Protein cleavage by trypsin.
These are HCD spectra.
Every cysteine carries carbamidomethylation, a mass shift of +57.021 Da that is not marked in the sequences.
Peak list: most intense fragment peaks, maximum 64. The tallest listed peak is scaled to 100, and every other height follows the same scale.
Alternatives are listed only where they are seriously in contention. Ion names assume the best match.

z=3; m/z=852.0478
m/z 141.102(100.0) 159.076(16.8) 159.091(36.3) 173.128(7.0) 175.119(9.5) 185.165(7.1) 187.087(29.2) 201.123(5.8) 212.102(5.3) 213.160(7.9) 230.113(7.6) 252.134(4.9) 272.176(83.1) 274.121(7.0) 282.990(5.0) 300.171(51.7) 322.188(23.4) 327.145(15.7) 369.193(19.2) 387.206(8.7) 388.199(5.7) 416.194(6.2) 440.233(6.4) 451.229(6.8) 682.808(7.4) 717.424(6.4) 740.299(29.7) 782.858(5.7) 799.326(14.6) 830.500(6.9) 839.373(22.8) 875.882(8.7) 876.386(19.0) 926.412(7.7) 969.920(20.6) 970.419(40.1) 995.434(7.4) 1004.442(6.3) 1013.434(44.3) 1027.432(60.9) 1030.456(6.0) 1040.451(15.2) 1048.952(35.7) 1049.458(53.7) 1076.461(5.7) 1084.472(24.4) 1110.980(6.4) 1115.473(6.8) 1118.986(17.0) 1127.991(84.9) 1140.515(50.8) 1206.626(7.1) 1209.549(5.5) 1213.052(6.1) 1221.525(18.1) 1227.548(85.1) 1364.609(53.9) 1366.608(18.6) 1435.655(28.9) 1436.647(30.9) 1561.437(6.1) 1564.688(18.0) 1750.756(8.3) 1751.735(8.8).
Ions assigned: y(1) +R = 175.119 | y(2) +F = 322.188 | y(3) +E = 451.229 | y(5) +CE = 740.299 | y(6) +V = 839.373 | y(7) +M = 970.419 | y(8) +G = 1027.432 | y(9) +L = 1140.515 | y(10) +S = 1227.548 | y(11) +H = 1364.609 | y(11)++ = 682.808 | y(12) +A = 1435.655 | y(13) +E = 1564.688 | y(13)++ = 782.858 | y(15) +GE = 1750.756 | y(15)++ = 875.882 | y(16)++ +T = 926.412 | y(17)++ +S = 969.920 | y(18)++ +S = 1013.434 | y(19)++ +A = 1048.952 | y(20)++ +A = 1084.472 | y(21)++ +S = 1127.991 | b(2) +IW = 300.171 | b(3) +S = 387.206 | y(10)-H2O = 1209.549 | y(18)-H2O++ = 1004.442 | y(19)-NH3++ = 1040.451 | y(21)-H2O++ = 1118.986 | b(3)-H2O = 369.193 | b(4)-H2O = 440.233 | a(2) = 272.176 | internal-SA = 159.076 | internal-SL-CO = 173.128 | internal-SL = 201.123 | internal-SAA-H2O = 212.102 | internal-SAA = 230.113 | internal-WS = 274.121 | internal-WSAA = 416.194 | imm. W = 159.091 | y(19)++ 13C = 1049.458 | y(12) 13C = 1436.647
Top hit: IWSAASSTGEEAHSLGMVCEEFR - 99%
Formula: C108H164N30O38S2
Calculated mass: 2553.1264 Da
Share of listed intensity explained: 77%
Cleavages seen: 19 of 22
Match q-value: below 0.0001
Species: Bdellovibrio bacteriovorus
Measured neutral mass: 2553.122 Da